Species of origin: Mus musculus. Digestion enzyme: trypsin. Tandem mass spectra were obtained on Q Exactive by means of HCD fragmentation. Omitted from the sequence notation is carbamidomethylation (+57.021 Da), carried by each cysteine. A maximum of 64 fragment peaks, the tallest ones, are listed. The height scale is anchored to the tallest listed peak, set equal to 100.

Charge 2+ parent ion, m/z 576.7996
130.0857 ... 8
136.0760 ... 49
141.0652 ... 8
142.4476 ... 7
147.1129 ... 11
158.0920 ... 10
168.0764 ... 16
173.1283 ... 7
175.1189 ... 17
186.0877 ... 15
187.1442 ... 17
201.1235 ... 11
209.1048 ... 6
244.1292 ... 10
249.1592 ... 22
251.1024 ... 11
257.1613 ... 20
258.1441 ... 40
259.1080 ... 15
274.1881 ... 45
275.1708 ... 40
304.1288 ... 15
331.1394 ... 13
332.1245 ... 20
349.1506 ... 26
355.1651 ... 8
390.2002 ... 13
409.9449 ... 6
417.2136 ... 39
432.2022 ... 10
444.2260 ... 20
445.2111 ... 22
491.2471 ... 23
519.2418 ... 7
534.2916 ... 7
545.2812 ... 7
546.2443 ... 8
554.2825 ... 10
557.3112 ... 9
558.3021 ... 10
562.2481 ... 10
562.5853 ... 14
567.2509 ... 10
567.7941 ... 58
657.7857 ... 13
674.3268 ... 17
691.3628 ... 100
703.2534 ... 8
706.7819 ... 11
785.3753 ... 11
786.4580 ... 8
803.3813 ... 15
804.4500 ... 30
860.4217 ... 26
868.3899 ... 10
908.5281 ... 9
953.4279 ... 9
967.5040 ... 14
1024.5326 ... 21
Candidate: QGYILSTDQK (99%)
PTMs: none | Calculated mass: 1151.5823 Da | Precursor mass error: +2.1 ppm | Backbone bonds with an ion: 8 of 9 | Protein match: Matrilin-2 (Matn2, O08746) | Neutral mass: 1151.585 Da | Order not fixed by the main ion series: L5-S6
Identified fragments:
y6+ 691.3628
p-H2O++ 567.7941
imm Y 136.0760
y2-NH3+ 258.1441
y2+ 275.1708
y7+ 804.4500
b3+ 349.1506
b8-H2O+ 860.4217
y4+ 491.2471
b4-NH3+ 445.2111
y9+ 1024.5326
b4-H2O+ 444.2260
b3-NH3+ 332.1245
y2-H2O+ 257.1613
b2-H2O+ 168.0764
b2+ 186.0877
y8+ 967.5040
y3+ 390.2002
b3-H2O+ 331.1394
y1+ 147.1129
internal-LS 201.1235
a2+ 158.0920
b5-H2O+ 557.3112
y1-NH3+ 130.0857
internal-LS-CO 173.1283